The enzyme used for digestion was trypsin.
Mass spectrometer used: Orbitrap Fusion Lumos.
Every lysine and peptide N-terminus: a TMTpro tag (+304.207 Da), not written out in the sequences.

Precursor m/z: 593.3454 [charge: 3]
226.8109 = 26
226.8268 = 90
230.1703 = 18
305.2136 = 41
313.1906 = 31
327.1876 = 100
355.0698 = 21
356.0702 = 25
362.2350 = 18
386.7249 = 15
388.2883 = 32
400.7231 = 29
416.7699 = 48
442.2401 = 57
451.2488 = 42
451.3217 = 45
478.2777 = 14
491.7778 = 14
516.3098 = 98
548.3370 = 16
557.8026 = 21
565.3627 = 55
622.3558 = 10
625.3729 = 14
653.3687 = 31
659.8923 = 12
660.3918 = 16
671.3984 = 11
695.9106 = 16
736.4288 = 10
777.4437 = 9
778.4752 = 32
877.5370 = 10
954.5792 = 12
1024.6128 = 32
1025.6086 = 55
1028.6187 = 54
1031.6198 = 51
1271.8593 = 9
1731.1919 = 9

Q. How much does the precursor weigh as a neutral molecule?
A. By the relation M = (m/z − 1.00728) × 3, M is 1777.014 Da.

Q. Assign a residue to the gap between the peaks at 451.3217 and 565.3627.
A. Here the gap is 114.0410, a match for asparagine (N) with its residue mass of 114.0429.

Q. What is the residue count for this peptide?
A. Peptide length = 10 residues.

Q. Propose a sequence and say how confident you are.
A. PNHFTVNVNK (0.99)

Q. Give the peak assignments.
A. 305.2136 [cleaved tag], 327.1876 [b3 2+], 400.7231 [b4 2+], 442.2401 [b5-H2O 2+], 451.2488 [b5 2+], 451.3217 [y1], 491.7778 [b6-H2O 2+], 516.3098 [b2], 548.3370 [y2-NH3], 557.8026 [b7 2+], 565.3627 [y2], 625.3729 [a3], 653.3687 [b3], 778.4752 [y4], 877.5370 [y5]

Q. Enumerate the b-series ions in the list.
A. b2, b3, b4, b5 and b7.

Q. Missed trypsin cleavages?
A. Missed cleavages: none.

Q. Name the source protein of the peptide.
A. 2-oxoadipate dioxygenase/decarboxylase (Bd2420, Q6MKH3), residues 162 to 171.